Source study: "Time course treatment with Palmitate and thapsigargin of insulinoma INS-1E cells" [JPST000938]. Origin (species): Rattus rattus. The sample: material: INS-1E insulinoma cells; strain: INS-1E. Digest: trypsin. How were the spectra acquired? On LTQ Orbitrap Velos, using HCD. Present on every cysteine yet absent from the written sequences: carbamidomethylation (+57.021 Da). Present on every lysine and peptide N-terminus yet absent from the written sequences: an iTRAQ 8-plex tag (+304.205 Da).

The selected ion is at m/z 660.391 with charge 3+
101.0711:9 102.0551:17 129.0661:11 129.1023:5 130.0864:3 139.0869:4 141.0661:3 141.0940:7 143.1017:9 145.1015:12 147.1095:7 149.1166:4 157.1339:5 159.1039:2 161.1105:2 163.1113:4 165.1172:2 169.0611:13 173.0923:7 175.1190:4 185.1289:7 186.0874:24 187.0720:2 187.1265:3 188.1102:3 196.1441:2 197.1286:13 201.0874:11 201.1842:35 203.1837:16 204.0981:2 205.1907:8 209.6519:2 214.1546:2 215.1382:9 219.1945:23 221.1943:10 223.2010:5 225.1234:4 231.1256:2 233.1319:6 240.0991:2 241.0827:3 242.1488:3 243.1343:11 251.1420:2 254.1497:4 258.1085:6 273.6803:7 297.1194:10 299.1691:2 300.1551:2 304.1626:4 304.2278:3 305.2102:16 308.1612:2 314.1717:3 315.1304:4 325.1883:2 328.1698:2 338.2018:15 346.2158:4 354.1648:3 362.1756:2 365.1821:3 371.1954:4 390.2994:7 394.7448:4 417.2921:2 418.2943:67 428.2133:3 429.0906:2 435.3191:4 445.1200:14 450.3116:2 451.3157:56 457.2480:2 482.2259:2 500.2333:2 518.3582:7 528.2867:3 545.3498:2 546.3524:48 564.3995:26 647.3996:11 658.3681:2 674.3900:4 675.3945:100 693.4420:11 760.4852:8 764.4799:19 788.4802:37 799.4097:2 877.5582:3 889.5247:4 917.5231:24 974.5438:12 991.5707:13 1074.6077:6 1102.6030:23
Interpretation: LQELEGQIAELK
Reliability: high
Mods: only the fixed ones
Elemental formula: C74[13C]14H151N21[15N]2O27
Bonds covered: 11 of 11
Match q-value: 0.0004
Precursor neutral mass: 1978.151 Da
Order taken from the database: none
Identified fragments:
m/z 101.0711: immonium Q
m/z 102.0551: immonium E
m/z 157.1339: int. IA-CO
m/z 169.0611: int. EG-H2O
m/z 173.0923: int. AE-CO
m/z 185.1289: int. IA
m/z 186.0874: int. GQ
m/z 187.0720: int. EG
m/z 201.0874: int. AE
m/z 214.1546: int. QI-CO
m/z 215.1382: int. EL-CO
m/z 225.1234: int. EL-H2O
m/z 240.0991: int. QE-H2O
m/z 242.1488: int. QI
m/z 243.1343: int. EL
m/z 258.1085: int. QE
m/z 297.1194: int. EGQ-H2O
m/z 299.1691: int. GQI
m/z 300.1551: int. LEG
m/z 305.2102: cleaved tag
m/z 314.1717: int. IAE
m/z 315.1304: int. EGQ
m/z 371.1954: int. QEL
m/z 390.2994: a1
m/z 418.2943: b1
m/z 428.2133: int. LEGQ
m/z 451.3157: y1
m/z 500.2333: int. QELE
m/z 518.3582: a2
m/z 546.3524: b2
m/z 564.3995: y2
m/z 647.3996: a3
m/z 658.3681: b3-NH3
m/z 675.3945: b3
m/z 693.4420: y3
m/z 760.4852: a4
m/z 764.4799: y4
m/z 788.4802: b4
m/z 877.5582: y5
m/z 889.5247: a5
m/z 917.5231: b5
m/z 974.5438: b6
m/z 1074.6077: a7
m/z 1102.6030: b7